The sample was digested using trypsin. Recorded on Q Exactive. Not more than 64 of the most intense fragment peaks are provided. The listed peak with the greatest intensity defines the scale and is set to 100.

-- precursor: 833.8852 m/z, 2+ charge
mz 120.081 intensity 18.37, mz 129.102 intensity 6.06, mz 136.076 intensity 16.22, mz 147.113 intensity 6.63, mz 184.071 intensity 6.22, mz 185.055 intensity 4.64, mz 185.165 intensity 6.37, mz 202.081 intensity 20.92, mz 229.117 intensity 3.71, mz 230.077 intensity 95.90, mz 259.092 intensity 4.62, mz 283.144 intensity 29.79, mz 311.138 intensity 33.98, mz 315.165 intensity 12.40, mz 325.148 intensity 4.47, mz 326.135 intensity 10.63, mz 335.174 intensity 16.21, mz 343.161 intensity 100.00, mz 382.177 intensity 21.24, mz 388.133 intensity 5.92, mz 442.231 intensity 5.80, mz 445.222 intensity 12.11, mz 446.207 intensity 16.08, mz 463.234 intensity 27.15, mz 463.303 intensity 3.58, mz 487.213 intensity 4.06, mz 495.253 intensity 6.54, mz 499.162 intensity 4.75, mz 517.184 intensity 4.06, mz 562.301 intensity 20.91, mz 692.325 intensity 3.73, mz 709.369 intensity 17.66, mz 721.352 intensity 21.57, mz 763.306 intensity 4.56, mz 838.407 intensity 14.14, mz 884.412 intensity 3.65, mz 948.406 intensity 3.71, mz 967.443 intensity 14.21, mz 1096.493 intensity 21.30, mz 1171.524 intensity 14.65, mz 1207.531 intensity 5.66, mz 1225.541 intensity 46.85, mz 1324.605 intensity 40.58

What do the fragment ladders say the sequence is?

The precursor's neutral mass is 1665.756 Da, given m/z 833.8852 and charge 2+.

y series read C-terminus first; origin at water plus a proton (19.018):
y1 147.113: +128.095 = K
y3 335.174: +188.061 = a gap that may be G + M, or S + T (this step gives no order)
y4 463.234: +128.060 = Q
y5 562.301: +99.067 = V
y6 709.369: +147.068 = F
y7 838.407: +129.038 = E
y9 1096.493: +258.086 = possibly E + E
y10 1225.541: +129.048 = E
y11 1324.605: +99.064 = V
MH+ minus the last y ion: 342.16 = an unassigned stretch

b ions, from the N-terminus, starting at a proton (1.007):
b2 230.077: +229.070 = a gap that may be D + N (this step gives no order)
b3 343.161: +113.084 = L/I
b4 442.231: +99.070 = V

The steps fix {229.070}LVE{258.086}EFVQ{188.061}K, where a mass stands for residues that they leave open. I and L are not distinguished.

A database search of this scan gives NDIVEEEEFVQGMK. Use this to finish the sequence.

229.070 = ND (calculated 229.070)
258.086 = EE (calculated 258.085)
188.061 = GM (calculated 188.062)
The peptide's calculated mass is 1665.756 Da.

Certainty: very high, 99%
What each peak is: 147.113 is y1+; 335.174 is y3+; 463.234 is y4+; 562.301 is y5+; 709.369 is y6+; 838.407 is y7+; 1096.493 is y9+; 1225.541 is y10+; 1324.605 is y11+; 230.077 is b2+; 343.161 is b3+; 442.231 is b4+; 129.102 is y1-H2O+; 445.222 is y4-H2O+; 446.207 is y4-NH3+; 1207.531 is y10-H2O+; 325.148 is b3-H2O+; 326.135 is b3-NH3+; 202.081 is a2+; 315.165 is a3+; 229.117 is internal-DI; 259.092 is internal-EE; 388.133 is internal-EEE; 120.081 is immonium F